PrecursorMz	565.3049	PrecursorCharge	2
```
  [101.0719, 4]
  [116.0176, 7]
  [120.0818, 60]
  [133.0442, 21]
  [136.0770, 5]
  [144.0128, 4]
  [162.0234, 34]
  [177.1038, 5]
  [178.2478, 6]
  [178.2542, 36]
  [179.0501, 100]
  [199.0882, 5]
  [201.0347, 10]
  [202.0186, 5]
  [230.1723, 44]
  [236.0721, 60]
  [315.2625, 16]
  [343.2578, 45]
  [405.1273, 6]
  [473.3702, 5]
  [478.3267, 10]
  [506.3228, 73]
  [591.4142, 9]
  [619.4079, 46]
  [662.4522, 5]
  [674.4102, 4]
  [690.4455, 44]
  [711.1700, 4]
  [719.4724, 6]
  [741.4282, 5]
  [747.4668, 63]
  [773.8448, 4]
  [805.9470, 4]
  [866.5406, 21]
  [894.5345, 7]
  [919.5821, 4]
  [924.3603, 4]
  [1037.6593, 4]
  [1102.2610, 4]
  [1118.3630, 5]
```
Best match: [TMT6plex]-LYLAGFGC[Carbamidomethyl], almost certain, 99%
Mods: a TMT 6/10/11-plex tag on the N-terminus and carbamidomethylation on C8; Formula: C50[13C]4H81N10[15N]O13S; Monoisotopic mass: 1128.5841 Da; Error: +9.9 ppm; Intensity explained: 79%; Backbone bonds with an ion: 7 of 7; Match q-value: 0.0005; Precursor neutral mass: 1128.595 Da
Assigned peaks: y1 (179.0501), y2 (236.0721), b1 (343.2578), b2 (506.3228), b3 (619.4079), b4 (690.4455), b5 (747.4668), b6 (894.5345), a1 (315.2625), a2 (478.3267), a3 (591.4142), a4 (662.4522), a5 (719.4724), a6 (866.5406), imm. F (120.0818), imm. C(cam) (133.0442), imm. Y (136.0770), cleaved tag (230.1723)

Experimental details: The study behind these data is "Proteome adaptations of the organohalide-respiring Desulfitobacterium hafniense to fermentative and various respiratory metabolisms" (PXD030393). The biological material was derived from Desulfitobacterium hafniense DCB-2. Sample conditions: strain: DCB-2; material: cells; extract: OFF-Gel peptide fraction; fraction: 06. Protease: trypsin. Measured on Orbitrap Fusion Lumos (HCD).